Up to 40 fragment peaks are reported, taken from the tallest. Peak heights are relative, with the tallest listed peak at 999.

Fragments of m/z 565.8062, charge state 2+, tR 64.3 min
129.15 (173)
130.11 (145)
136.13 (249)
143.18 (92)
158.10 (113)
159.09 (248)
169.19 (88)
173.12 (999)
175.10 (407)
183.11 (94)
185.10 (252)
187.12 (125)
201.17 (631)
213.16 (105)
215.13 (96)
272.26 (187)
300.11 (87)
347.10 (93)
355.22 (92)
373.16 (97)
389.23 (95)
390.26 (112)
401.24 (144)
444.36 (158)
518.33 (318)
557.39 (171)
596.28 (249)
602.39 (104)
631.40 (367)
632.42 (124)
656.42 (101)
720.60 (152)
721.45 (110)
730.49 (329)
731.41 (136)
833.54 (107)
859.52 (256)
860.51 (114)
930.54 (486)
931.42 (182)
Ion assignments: 175.10: y1, 389.23: y3, 518.33: y4, 631.40: y5, 730.49: y6, 859.52: y7, 930.54: y8, 201.17: b2, 272.26: b3, 401.24: b4, 158.10: y1-NH3, 183.11: b2-H2O, 173.12: a2, 373.16: a4, 632.42: y5 iso1, 731.41: y6 iso1, 860.51: y7 iso1, 931.42: y8 iso1
Potential peptides: {"SLAEVLEVDR": "99%"}
Molecular formula: C48H83N13O18 | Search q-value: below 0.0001 | Observed mass: 1129.598 Da

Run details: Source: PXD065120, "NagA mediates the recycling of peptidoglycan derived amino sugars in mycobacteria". Sample origin: Mycolicibacterium smegmatis. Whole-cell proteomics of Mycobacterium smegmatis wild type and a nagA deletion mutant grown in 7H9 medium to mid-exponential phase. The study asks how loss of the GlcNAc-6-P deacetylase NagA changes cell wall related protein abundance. Sample details: material: whole cells; medium: Middlebrook 7H9; time: mid-exponential phase (OD600 0.8); genotype: wild type. Digestion protease: trypsin. Source instrument: Orbitrap Fusion. Low-resolution MS/MS; allow 0.5 m/z on fragment masses.